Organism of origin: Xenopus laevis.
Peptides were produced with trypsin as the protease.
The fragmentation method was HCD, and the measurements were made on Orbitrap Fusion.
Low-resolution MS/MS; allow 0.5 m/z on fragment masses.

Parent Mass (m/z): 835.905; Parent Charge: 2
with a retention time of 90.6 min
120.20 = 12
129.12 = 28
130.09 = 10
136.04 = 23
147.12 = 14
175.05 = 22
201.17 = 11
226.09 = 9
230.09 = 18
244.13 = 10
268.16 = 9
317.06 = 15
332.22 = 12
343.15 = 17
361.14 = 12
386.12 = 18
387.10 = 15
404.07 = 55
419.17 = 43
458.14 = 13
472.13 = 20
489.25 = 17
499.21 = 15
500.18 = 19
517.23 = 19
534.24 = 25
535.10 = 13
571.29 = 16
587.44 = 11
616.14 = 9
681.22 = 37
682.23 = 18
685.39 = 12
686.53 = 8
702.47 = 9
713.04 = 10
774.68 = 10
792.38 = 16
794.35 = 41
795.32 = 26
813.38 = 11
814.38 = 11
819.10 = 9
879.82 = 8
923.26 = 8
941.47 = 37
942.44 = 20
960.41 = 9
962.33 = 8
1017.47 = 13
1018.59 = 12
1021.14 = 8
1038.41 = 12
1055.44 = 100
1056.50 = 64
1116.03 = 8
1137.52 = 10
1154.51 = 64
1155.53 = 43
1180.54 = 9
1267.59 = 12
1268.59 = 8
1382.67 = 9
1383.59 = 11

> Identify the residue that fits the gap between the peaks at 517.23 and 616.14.
The separation is 98.91, consistent with valine (V) at residue mass 99.07.

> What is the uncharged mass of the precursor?
It comes to 1669.795 Da, via (m/z − 1.00728) × 2.

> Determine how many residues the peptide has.
15 residues.

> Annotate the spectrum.
y3: 332.22
y4: 419.17
y5: 534.24
y6: 681.22
y7: 794.35
y8: 941.47
y9: 1055.44
y10: 1154.51
y11: 1267.59
y12: 1382.67
y14++: 792.38
b2: 175.05
b4: 404.07
b5: 517.23
b6: 616.14
b10: 1137.52
y8-H2O: 923.26
y9-NH3: 1038.41
b4-H2O: 386.12
b5-H2O: 499.21
b5-NH3: 500.18
a5: 489.25
a9: 962.33
y1 or a2: 147.12
y6 isotope: 682.23
y7 isotope: 795.32
y8 isotope: 942.44
y9 isotope: 1056.50
y10 isotope: 1155.53
y11 isotope: 1268.59

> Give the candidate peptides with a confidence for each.
SSNDLVNFLFDSGQK
Estimated confidence: 0.99

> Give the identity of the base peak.
That peak, m/z 1055.44, is y9: the last 9 residues (NFLFDSGQK), charge 1+.

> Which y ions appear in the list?
y3, y4, y5, y6, y7, y8, y9, y10, y11, y12 and y14.

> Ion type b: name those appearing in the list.
b2, b4, b5, b6 and b10.